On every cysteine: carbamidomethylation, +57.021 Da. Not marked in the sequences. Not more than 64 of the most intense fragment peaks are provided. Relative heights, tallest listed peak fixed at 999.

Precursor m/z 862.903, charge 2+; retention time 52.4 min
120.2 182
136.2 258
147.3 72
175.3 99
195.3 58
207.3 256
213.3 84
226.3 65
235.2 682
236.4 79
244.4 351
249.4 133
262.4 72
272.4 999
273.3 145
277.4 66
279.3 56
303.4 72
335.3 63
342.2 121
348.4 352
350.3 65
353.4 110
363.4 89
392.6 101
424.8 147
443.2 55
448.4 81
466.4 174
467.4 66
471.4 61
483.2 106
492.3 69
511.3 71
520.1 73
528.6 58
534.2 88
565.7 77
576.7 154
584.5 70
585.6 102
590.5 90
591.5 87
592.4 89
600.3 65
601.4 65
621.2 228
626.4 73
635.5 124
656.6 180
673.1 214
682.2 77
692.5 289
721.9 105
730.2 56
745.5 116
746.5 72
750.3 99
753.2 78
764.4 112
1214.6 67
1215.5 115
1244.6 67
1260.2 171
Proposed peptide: YALYDATYETK(+43.01)ESK [65%]; else YALYDATYETKESK(+43.01) [25%]
The site of the modification is ambiguous.
Ion assignments under the best match: 147.3 [y1]; 363.4 [y3]; 534.2 [y4]; 635.5 [y5]; 764.4 [y6]; 1214.6 [y10]; 235.2 [b2]; 348.4 [b3]; 511.3 [b4]; 626.4 [b5]; 207.3 [a2]; 483.2 [a4]

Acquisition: In terms of species, the sample is from Mus musculus. The study profiles the retinal proteome of three inherited retinal degeneration mouse models (rd10, RhoP23H/WT and Rpe65 knockout) against age- and sex-matched wild-type mice to find shared disease pathways and drug targets in retinitis pigmentosa. Cohorts were raised at two institutions and measured in three facilities with data-dependent or data-independent acquisition. The runs here are P23H heterozygous retinas from one data-dependent acquisition cohort. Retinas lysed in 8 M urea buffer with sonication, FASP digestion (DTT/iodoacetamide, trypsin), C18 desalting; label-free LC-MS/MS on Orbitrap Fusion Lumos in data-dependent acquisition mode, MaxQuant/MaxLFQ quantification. Recorded for this sample: material: retina; genotype: RhoP23H/WT heterozygous; health: retinitis pigmentosa model (autosomal dominant). The enzyme used for digestion was trypsin. Instrument and fragmentation method: Orbitrap Fusion Lumos, HCD. The fragment scans are low resolution (about ±0.5 m/z).